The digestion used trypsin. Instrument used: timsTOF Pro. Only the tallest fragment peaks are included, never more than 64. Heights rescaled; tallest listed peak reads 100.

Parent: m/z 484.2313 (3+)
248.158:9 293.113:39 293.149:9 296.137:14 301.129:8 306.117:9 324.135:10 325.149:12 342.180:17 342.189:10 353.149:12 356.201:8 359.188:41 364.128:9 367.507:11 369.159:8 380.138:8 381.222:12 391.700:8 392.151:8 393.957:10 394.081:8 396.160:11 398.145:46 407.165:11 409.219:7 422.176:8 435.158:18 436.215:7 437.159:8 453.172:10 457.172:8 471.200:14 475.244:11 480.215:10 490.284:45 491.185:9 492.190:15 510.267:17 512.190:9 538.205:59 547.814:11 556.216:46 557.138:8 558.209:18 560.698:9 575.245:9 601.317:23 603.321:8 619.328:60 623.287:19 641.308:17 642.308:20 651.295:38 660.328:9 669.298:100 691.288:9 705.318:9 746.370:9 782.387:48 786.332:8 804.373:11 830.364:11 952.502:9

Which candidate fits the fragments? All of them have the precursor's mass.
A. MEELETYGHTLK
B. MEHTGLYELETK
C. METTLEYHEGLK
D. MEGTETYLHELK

Select B (MEHTGLYELETK). Looking at matched b and y ions, we get 1 for A, 10 for B, 3 for C and 1 for D.

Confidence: almost certain
Fragment assignments: 669.298 (b6), 619.328 (y5), 538.205 (b5-H2O), 782.387 (y6), 398.145 (b3), 556.216 (b5), 490.284 (y4), 359.188 (y3-H2O), 293.113 (internal YE), 651.295 (b6-H2O), 601.317 (y5-H2O), 641.308 (a6), 660.328 (y11²⁺), 952.502 (y8), 248.158 (y2), 391.700 (y6²⁺), 380.138 (b3-H2O), 409.219 (internal HTGL)